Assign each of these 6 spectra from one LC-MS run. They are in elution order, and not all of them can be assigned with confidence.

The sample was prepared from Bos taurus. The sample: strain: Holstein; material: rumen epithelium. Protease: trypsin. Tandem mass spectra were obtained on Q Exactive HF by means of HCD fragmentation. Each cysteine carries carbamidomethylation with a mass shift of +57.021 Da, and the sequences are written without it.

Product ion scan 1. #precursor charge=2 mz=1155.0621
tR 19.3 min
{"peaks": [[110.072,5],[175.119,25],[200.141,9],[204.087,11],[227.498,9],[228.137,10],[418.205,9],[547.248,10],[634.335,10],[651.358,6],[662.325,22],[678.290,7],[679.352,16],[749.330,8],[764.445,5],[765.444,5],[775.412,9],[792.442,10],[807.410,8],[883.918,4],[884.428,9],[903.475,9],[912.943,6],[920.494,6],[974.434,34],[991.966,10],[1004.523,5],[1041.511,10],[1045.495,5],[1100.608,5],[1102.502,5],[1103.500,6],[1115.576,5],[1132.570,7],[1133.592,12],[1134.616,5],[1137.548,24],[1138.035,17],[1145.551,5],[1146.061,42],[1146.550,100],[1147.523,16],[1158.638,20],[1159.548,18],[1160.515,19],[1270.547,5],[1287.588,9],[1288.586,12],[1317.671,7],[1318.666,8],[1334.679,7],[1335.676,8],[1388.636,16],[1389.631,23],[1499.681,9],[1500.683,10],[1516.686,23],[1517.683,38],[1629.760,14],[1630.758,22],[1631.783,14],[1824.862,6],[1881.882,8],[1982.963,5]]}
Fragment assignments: 175.12 = y1 | 418.21 = y3 | 547.25 = y4 | 678.29 = y5 | 749.33 = y6 | 974.43 = y8 | 1102.50 = y10 | 1287.59 = y12 | 1388.64 = y13 | 1516.69 = y14 | 1629.76 = y15 | 883.92 = y16++ | 228.14 = b2 | 679.35 = b7 | 792.44 = b8 | 920.49 = b9 | 1334.68 = b14 | 1270.55 = y12-NH3 | 1499.68 = y14-NH3 | 662.33 = b7-NH3 | 775.41 = b8-NH3 | 903.48 = b9-NH3 | 1004.52 = b10-NH3 | 1132.57 = b11-NH3 | 1317.67 = b14-NH3 | 807.41 = b17-NH3++ | 200.14 = a2 | 651.36 = a7 | 764.45 = a8 | 1145.55 = precursor-H2O++ | 1146.06 = precursor-NH3++ | 110.07 = imm(H) | 765.44 = a8 isotope | 1103.50 = y10 isotope | 1288.59 = y12 isotope | 1318.67 = b14-NH3 isotope | 1335.68 = b14 isotope | 1389.63 = y13 isotope | 1500.68 = y14-NH3 isotope | 1517.68 = y14 isotope | 1630.76 = y15 isotope
Call: QVVTGGHIQTQGGAPQAMEQDR as its M+1 isotope (99%)

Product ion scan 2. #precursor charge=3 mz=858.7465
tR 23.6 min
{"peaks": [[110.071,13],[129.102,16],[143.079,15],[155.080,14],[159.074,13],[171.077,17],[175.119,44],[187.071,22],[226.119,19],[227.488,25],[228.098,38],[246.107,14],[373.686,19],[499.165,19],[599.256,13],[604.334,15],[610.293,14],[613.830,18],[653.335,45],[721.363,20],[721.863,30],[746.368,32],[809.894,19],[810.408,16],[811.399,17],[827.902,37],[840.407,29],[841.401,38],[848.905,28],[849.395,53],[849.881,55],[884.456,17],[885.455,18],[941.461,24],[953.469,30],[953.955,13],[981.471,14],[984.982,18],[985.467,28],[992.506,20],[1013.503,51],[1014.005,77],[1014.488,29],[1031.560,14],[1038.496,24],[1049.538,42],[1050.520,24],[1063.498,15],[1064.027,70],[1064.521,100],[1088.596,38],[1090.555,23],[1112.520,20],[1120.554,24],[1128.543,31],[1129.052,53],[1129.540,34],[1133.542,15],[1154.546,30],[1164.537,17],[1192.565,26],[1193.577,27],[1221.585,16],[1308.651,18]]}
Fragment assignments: 175.12 = y1 | 884.46 = y8 | 721.36 = y13++ | 827.90 = y15++ | 941.46 = y17++ | 984.98 = y18++ | 1013.50 = y19++ | 1064.03 = y20++ | 1128.54 = y21++ | 1192.57 = y23++ | 246.11 = b3 | 981.47 = y9-NH3 | 171.08 = b2-H2O | 228.10 = b3-H2O | 721.86 = y13++ isotope | 885.46 = y8 isotope | 1014.01 = y19++ isotope | 1064.52 = y20++ isotope | 1129.05 = y21++ isotope
Call: STGAETGSNINVNSELNPSTGNRPR as its M+2 isotope (85%)

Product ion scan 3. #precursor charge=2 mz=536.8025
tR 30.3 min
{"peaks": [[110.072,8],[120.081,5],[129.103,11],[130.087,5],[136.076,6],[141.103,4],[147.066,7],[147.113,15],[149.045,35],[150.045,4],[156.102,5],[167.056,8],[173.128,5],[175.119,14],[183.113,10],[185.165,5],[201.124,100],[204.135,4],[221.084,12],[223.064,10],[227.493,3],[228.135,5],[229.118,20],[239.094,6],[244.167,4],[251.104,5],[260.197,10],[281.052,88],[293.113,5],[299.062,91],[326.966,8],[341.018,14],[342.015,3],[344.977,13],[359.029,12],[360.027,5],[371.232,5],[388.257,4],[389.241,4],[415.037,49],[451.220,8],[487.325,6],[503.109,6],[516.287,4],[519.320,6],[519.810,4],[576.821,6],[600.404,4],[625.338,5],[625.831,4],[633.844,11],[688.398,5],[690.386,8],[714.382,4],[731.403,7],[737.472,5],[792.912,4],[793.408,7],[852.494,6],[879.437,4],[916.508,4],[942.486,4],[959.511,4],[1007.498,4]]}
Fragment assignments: 147.11 = y1 | 389.24 = y3 | 731.40 = y6 | 959.51 = y8 | 229.12 = b2 | 129.10 = y1-H2O | 130.09 = y1-NH3 | 371.23 = y3-H2O | 714.38 = y6-NH3 | 942.49 = y8-NH3 | 201.12 = a2
Call: LDIANR(+0.98)LEK (50%); else LDIAN(+0.98)RLEK (10%)

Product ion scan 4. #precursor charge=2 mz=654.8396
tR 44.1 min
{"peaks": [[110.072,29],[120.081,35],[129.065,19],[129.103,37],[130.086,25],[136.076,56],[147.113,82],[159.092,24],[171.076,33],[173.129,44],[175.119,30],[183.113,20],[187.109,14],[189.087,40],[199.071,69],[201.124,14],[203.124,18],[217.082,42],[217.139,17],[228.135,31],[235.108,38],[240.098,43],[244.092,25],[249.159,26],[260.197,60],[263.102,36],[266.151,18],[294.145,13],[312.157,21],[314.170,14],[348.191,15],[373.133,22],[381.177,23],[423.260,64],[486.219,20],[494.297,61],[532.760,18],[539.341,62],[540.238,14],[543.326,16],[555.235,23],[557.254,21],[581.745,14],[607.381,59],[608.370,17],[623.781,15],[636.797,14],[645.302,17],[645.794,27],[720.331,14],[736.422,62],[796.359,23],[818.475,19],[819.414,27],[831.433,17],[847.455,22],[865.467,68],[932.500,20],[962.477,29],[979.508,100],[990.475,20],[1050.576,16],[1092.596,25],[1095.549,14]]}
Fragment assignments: 147.11 = y1 | 260.20 = y2 | 423.26 = y3 | 494.30 = y4 | 607.38 = y5 | 736.42 = y6 | 865.47 = y7 | 979.51 = y8 | 1092.60 = y9 | 217.08 = b2 | 129.10 = y1-H2O | 130.09 = y1-NH3 | 847.46 = y7-H2O | 962.48 = y8-NH3 | 199.07 = b2-H2O | 312.16 = b3-H2O | 555.24 = b5-H2O | 189.09 = a2 | 173.13 = internal-SL-CO | 183.11 = internal-SL-H2O | 201.12 = internal-SL | 228.14 = internal-LN | 235.11 = internal-AY | 244.09 = internal-NE | 314.17 = internal-ELA | 348.19 = internal-LAY | 373.13 = internal-NEE | 486.22 = internal-LNEE | 136.08 = imm(Y)
Call: ESLNEELAYLK (99%)

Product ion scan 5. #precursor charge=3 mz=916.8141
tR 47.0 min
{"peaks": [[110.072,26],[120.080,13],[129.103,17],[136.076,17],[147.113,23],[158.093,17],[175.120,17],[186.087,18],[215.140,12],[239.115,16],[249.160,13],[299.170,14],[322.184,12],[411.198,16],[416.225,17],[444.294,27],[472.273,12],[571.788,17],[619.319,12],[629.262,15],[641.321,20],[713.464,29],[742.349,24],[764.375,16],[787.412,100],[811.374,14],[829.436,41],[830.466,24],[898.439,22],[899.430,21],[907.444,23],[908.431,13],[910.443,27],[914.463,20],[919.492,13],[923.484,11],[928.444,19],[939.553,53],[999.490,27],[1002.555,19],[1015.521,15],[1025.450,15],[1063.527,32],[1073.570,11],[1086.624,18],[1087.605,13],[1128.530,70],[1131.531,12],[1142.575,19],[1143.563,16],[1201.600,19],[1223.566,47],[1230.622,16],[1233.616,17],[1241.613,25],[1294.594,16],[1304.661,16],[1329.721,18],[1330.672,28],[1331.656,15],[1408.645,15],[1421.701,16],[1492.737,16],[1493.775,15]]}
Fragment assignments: 147.11 = y1 | 713.46 = y6 | 939.55 = y8 | 1086.62 = y9 | 1329.72 = y11 | 186.09 = b2 | 299.17 = b3 | 914.46 = b8 | 1142.58 = b10 | 571.79 = b10++ | 129.10 = y1-H2O | 619.32 = b11-H2O++ | 158.09 = a2 | 120.08 = imm(F) | 136.08 = imm(Y)
Call: NALKQETEVELYNEFPEPIKLDK as its M+1 isotope (85%); else NALKQETEVELYN(+0.98)EFPEPIKLDK (5%)

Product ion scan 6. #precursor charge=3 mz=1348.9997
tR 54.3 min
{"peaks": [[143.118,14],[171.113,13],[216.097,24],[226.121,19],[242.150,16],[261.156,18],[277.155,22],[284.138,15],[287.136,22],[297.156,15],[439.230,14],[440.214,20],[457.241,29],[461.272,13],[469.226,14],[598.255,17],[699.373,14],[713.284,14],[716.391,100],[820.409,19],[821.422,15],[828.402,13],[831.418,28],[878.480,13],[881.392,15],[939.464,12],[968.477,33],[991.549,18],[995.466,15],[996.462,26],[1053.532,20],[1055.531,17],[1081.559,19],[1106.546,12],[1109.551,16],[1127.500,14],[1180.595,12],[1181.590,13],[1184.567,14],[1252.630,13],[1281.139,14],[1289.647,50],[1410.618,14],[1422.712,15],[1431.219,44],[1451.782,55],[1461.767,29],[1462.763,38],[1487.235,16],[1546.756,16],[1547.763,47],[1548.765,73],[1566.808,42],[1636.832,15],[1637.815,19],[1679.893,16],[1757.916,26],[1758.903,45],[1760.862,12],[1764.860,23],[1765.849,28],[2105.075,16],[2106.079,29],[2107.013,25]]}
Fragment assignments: 261.16 = y2 | 461.27 = y4 | 716.39 = y7 | 831.42 = y8 | 968.48 = y9 | 1081.56 = y10 | 1451.78 = y14 | 1566.81 = y15 | 1679.89 = y16 | 1289.65 = y24++ | 1431.22 = y26++ | 171.11 = b2 | 457.24 = b5 | 699.37 = b7 | 828.40 = b8 | 1055.53 = b10 | 1184.57 = b11 | 1281.14 = y24-NH3++ | 1422.71 = y26-NH3++ | 1487.24 = y27-NH3++ | 439.23 = b5-H2O | 440.21 = b5-NH3 | 1546.76 = b14-H2O | 143.12 = a2 | 216.10 = internal-SQ | 284.14 = internal-PW | 287.14 = internal-SQA | 297.16 = internal-PQA | 713.28 = internal-PQAWDD
Call: GISQAIEENLEPWPQAWDDSVLN(+0.98)GSLLLHDPSASINK (90%)